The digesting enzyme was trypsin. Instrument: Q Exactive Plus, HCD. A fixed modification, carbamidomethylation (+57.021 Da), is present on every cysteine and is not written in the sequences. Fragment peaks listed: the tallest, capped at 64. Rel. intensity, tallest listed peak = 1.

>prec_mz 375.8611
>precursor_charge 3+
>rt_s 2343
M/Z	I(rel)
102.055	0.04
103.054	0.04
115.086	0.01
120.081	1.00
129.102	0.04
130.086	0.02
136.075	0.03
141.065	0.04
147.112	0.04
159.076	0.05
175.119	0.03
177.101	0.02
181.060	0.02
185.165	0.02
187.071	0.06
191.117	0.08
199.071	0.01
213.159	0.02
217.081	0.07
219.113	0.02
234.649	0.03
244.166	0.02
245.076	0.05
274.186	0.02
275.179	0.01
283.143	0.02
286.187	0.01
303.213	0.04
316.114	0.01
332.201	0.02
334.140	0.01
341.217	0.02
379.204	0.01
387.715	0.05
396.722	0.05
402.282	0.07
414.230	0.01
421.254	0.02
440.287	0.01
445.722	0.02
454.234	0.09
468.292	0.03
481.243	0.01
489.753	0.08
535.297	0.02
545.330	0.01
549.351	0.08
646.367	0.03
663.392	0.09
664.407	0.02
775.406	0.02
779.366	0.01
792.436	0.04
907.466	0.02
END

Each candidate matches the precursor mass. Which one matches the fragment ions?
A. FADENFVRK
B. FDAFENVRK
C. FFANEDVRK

The answer is FADENFVRK, option A. Matching b and y ions: 14 for A, 7 for B and 4 for C.

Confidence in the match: almost certain
Annotated peaks: 102.055 imm(E); 120.081 imm(F); 129.102 y1-H2O; 130.086 y1-NH3; 147.112 y1; 159.076 AD-CO internal; 187.071 AD internal; 191.117 a2; 217.081 DE-CO internal; 219.113 b2; 245.076 DE internal; 275.179 y4++; 286.187 y2-NH3; 303.213 y2; 316.114 ADE internal; 332.201 y5++; 334.140 b3; 387.715 y6-H2O++; 396.722 y6++; 402.282 y3; 445.722 y7-NH3++; 454.234 y7++; 481.243 y8-NH3++; 489.753 y8++; 549.351 y4; 646.367 y5-NH3; 663.392 y5; 775.406 y6-NH3; 792.436 y6; 907.466 y7